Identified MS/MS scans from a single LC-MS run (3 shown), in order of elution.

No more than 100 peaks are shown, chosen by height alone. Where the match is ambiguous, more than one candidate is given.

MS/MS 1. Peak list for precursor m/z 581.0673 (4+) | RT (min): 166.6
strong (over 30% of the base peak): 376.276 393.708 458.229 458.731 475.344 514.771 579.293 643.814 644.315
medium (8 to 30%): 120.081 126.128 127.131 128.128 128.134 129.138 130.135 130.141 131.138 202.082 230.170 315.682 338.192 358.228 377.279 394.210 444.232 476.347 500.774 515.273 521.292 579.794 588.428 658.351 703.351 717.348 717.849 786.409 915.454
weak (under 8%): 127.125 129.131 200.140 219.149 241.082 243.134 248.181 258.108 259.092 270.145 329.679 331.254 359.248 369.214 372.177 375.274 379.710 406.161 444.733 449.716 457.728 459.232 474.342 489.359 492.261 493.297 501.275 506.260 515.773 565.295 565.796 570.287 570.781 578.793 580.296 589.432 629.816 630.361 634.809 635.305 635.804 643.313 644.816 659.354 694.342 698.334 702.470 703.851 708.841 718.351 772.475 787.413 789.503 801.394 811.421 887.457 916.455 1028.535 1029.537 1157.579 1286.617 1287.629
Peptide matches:
#1 [+229.1629]-QYHQEIEEFVSNLVK[+229.1629] - confident
Calculated monoisotopic mass: 2320.2469 Da
Share of listed intensity explained: 87%
Species: Homo sapiens
Annotation: 120.08 is imm. F, 126.13 is reporter ion, 127.13 is reporter ion, 127.13 is reporter ion, 128.13 is reporter ion, 128.13 is reporter ion, 129.13 is reporter ion, 129.14 is reporter ion, 130.14 is reporter ion, 130.14 is reporter ion, 131.14 is reporter ion, 202.08 is SN internal, 230.17 is intact tag, 241.08 is EE-H2O internal, 243.13 is EI internal, 258.11 is QE internal, 259.09 is EE internal, 329.68 is b3++, 358.23 is b1, 359.25 is y1-NH3, 372.18 is EIE internal, 376.28 is y1, 377.28 is y1 13C, 393.71 is b4++, 394.21 is b4++ 13C, 406.16 is EEF internal, 449.72 is b5-NH3++, 458.23 is b5++, 458.73 is b5++ 13C, 459.23 is b5++ 13C2, 475.34 is y2, 476.35 is y2 13C, 493.30 is a2, 506.26 is b6-NH3++, 514.77 is b6++, 515.27 is b6++ 13C, 515.77 is b6++ 13C2, 521.29 is b2, 570.29 is b7-H2O++, 570.78 is b7-NH3++, 579.29 is b7++, 579.79 is b7++ 13C, 580.30 is b7++ 13C2, 588.43 is y3, 589.43 is y3 13C, 630.36 is a3, 634.81 is b8-H2O++, 635.31 is b8-NH3++, 635.80 is b8-NH3++ 13C, 643.81 is b8++, 644.32 is b8++ 13C, 644.82 is b8++ 13C2, 658.35 is b3, 659.35 is b3 13C, 702.47 is y4, 708.84 is b9-NH3++, 717.35 is b9++, 717.85 is b9++ 13C, 718.35 is b9++ 13C2, 772.48 is y5-NH3, 786.41 is b4, 787.41 is b4 13C, 789.50 is y5, 801.39 is b11-H2O++, 887.46 is a5, 915.45 is b5, 916.46 is b5 13C, 1028.54 is b6, 1029.54 is b6 13C, 1157.58 is b7, 1286.62 is b8, 1287.63 is b8 13C

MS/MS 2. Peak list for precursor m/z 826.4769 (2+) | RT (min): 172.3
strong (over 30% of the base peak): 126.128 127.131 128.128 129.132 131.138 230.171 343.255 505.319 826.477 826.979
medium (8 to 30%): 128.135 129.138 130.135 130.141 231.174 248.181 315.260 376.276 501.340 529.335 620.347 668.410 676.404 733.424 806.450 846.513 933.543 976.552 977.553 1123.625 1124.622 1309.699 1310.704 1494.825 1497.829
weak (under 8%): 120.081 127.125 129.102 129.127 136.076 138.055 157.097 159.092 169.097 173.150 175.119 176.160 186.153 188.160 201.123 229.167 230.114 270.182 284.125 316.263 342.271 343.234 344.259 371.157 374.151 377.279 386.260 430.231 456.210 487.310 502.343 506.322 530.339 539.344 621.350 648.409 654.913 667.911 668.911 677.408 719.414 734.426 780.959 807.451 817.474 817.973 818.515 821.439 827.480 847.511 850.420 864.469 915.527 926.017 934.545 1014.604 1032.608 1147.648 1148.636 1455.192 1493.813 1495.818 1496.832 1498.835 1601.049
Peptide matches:
#1 [+229.1629]-LWFGLSVDEK[+229.1629] - confident
Calculated monoisotopic mass: 1650.9387 Da
Share of listed intensity explained: 86%
Species: Homo sapiens
Annotation: 120.08 is imm. F, 126.13 is reporter ion, 127.13 is reporter ion, 127.13 is reporter ion, 128.13 is reporter ion, 128.14 is reporter ion, 129.13 is reporter ion, 129.13 is reporter ion, 129.14 is reporter ion, 130.14 is reporter ion, 130.14 is reporter ion, 131.14 is reporter ion, 159.09 is imm. W, 201.12 is LS internal, 230.17 is intact tag, 231.17 is intact tag 13C, 315.26 is a1, 316.26 is a1 13C, 343.26 is b1, 344.26 is b1 13C, 376.28 is y1, 377.28 is y1 13C, 487.31 is y2-H2O, 501.34 is a2, 502.34 is a2 13C, 505.32 is y2, 506.32 is y2 13C, 529.34 is b2, 530.34 is b2 13C, 620.35 is y3, 621.35 is y3 13C, 648.41 is a3, 676.40 is b3, 677.41 is b3 13C, 719.41 is y4, 733.42 is b4, 734.43 is b4 13C, 806.45 is y5, 807.45 is y5 13C, 817.47 is prec-H2O++, 817.97 is prec-NH3++, 818.52 is a5, 826.48 is prec++, 826.98 is prec++ 13C, 827.48 is prec++ 13C2, 846.51 is b5, 847.51 is b5 13C, 915.53 is b6-H2O, 933.54 is b6, 934.55 is b6 13C, 976.55 is y7, 977.55 is y7 13C, 1014.60 is b7-H2O, 1032.61 is b7, 1123.63 is y8, 1124.62 is y8 13C, 1147.65 is b8, 1309.70 is y9, 1310.70 is y9 13C

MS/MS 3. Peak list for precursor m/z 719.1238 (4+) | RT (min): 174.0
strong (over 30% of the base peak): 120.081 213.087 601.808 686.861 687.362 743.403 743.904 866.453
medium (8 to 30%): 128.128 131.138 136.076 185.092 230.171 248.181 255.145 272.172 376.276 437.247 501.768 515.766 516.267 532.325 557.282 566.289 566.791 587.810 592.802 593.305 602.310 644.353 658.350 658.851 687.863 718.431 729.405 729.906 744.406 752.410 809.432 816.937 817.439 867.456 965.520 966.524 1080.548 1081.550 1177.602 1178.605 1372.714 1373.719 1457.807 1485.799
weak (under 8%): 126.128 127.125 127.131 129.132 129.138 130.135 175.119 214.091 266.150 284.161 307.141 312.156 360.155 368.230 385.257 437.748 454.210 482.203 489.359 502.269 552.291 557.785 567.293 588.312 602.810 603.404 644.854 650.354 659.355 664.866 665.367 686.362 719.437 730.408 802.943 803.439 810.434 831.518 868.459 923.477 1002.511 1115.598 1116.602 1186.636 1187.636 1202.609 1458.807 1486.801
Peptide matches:
#1 [+229.1629]-C[+57.0215]LFAM[+15.9949]PETAIGLFPDVGGGYFLPR - probable
Calculated monoisotopic mass: 2872.4495 Da
Share of listed intensity explained: 37%
Species: Homo sapiens
Annotation: 120.08 is imm. F, 126.13 is reporter ion, 127.13 is reporter ion, 127.13 is reporter ion, 128.13 is reporter ion, 129.13 is reporter ion, 129.14 is reporter ion, 130.14 is reporter ion, 131.14 is reporter ion, 136.08 is imm. Y, 175.12 is y1, 230.17 is intact tag, 255.15 is y2-NH3, 272.17 is y2, 312.16 is PDV internal, 360.16 is FPD internal, 368.23 is y3-NH3, 385.26 is y3, 532.33 is y4, 650.35 is b3, 752.41 is y6, 809.43 is y7, 810.43 is y7 13C, 866.45 is y8, 867.46 is y8 13C, 868.46 is y8 13C2, 965.52 is y9, 966.52 is y9 13C, 1080.55 is y10, 1081.55 is y10 13C, 1177.60 is y11, 1178.61 is y11 13C, 1202.61 is b9-CH4SO, 1372.71 is b11-CH4SO, 1373.72 is b11-CH4SO 13C, 1485.80 is b12-CH4SO, 1486.80 is b12-CH4SO 13C

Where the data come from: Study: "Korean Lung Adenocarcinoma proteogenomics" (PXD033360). The sample was obtained from Homo sapiens. Experimental condition: material: lung tissue; clinical group: never-smoker lung adenocarcinoma without EGFR or ALK alteration; extract: tryptic peptides, high-pH reversed-phase fraction, global proteome; fraction: 24. The peptides result from digestion with trypsin. Fragmentation was carried out by HCD, with Q Exactive as the instrument.